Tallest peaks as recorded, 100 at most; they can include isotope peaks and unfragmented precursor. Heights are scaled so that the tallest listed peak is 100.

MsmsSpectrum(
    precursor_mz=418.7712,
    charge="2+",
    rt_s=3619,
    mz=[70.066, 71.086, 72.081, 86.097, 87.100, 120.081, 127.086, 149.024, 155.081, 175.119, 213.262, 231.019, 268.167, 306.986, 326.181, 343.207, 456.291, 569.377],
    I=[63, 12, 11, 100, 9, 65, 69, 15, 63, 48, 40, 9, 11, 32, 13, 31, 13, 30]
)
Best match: GPLLLPAR
Certainty: 99%
Could also be: nothing close
Elemental formula: C39H69N11O9
Monoisotopic mass: 835.5280 Da
Precursor mass error: -0.2 ppm
Share of listed intensity explained: 71%
Bonds covered: 5 of 7
Measured neutral mass: 835.528 Da
Stretches of unproven order: G1-P2, P6-A7
Annotation: 70.066 = imm. P, 86.097 = imm. L/I, 87.100 = imm. L/I iso1, 127.086 = a2, 155.081 = b2, 175.119 = y1, 268.167 = b3, 326.181 = y3-NH3, 343.207 = y3, 456.291 = y4, 569.377 = y5

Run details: The sample material stems from Microbacterium sp. LEw-1055. Sample details: strain: Viu22. Protease for the digest: trypsin. The mass spectrometer used for acquisition was Q Exactive HF.